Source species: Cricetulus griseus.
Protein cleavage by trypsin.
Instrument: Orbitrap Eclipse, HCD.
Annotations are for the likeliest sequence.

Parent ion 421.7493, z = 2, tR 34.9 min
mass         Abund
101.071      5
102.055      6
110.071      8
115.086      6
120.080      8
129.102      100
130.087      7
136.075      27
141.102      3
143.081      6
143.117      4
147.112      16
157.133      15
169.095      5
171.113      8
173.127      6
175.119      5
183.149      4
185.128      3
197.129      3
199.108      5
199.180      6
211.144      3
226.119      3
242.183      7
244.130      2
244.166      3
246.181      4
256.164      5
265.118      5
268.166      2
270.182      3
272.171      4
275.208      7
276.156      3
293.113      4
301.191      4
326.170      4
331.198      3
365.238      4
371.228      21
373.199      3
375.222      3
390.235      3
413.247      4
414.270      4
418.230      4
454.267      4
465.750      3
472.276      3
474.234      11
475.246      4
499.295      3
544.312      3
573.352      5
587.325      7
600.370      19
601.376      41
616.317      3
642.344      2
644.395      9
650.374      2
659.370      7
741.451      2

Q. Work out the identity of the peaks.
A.
147.112 → y1 +K
276.156 → y2 +E
375.222 → y3 +V
644.395 → y6 +AVV
741.451 → y7 +P
371.228 → y7++
199.108 → b2 +TP
129.102 → y1-H2O
130.087 → y1-NH3
171.113 → a2
102.055 → E immonium

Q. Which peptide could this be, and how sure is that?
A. TPAVVVEK
Match confidence: 99%

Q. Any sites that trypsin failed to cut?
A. There are none.

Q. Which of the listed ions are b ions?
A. b2.